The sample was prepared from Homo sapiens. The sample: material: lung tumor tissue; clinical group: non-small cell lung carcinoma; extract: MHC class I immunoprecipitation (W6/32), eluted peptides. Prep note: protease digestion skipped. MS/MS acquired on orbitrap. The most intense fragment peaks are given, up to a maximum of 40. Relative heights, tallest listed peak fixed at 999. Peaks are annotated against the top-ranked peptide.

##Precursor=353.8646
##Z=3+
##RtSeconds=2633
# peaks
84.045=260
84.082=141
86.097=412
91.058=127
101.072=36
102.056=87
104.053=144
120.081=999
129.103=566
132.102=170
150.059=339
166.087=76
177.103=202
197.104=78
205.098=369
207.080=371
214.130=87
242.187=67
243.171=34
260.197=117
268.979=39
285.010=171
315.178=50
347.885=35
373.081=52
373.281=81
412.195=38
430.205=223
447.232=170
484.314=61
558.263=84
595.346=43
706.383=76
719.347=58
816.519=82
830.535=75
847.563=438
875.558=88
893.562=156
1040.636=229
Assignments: 132.102 is y1+, 260.197 is y2+, 373.281 is y3+, 214.130 is b2+, 315.178 is b3+, 430.205 is b4+, 558.263 is b5+, 242.187 is y2-H2O+, 243.171 is y2-NH3+, 484.314 is y4-H2O+, 197.104 is b2-NH3+, 412.195 is b4-H2O+, 84.045 is Imm-E-H2O, 84.082 is Imm-K-NH3, 86.097 is Imm-L/I, 101.072 is Imm-Q, 102.056 is Imm-E
Match: GRTDQEIKI
Posterior probability: 99%
PTMs: none
Chemical formula: C44H78N14O16
Theoretical neutral mass: 1058.5720 Da
Mass error: -0.0 ppm
Matched intensity: 29%
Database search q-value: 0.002
Taxon: Homo sapiens
Residues the ladder does not order: G1-R2